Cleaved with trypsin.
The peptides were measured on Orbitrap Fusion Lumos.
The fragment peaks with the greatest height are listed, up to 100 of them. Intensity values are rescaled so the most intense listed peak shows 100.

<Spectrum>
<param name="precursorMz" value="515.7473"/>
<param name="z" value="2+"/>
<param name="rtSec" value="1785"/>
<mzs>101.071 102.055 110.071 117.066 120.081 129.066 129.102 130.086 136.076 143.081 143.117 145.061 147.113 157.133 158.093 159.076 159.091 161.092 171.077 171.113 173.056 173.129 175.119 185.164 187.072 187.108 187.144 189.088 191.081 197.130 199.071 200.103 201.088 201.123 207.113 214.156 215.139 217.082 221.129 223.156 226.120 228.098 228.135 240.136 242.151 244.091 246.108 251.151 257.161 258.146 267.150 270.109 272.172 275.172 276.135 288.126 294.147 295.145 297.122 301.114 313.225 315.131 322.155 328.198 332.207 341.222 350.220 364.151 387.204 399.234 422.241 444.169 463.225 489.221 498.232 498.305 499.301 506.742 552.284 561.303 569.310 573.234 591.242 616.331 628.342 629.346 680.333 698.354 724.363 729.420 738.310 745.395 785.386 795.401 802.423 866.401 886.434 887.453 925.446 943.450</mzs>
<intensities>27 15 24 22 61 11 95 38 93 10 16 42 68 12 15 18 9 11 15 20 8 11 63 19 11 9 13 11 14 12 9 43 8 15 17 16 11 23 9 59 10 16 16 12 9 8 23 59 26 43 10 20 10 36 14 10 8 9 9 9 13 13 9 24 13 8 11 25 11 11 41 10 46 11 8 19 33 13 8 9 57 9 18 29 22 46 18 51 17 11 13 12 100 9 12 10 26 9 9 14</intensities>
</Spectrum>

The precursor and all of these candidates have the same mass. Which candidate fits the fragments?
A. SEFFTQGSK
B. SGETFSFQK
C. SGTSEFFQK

SGTSEFFQK, labeled C.

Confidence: very high
Matched peaks: immonium Q = 101.071, immonium E = 102.055, a_2 = 117.066, immonium F = 120.081, y_1-H2O = 129.102, y_1-NH3 = 130.086, b_2 = 145.061, y_1 = 147.113, b_3-H2O = 228.098, b_3 = 246.108, y_2-H2O = 257.161, y_2-NH3 = 258.146, y_2 = 275.172, b_4-H2O = 315.131, internal-SEF = 364.151, y_3 = 422.241, b_5-H2O = 444.169, y_8-H2O++ = 463.225, prec-H2O++ = 506.742, y_4-NH3 = 552.284, y_4 = 569.310, b_6-H2O = 591.242, y_5 = 698.354, b_7-H2O = 738.310, y_6 = 785.386, y_7 = 886.434, y_8-H2O = 925.446, y_8 = 943.450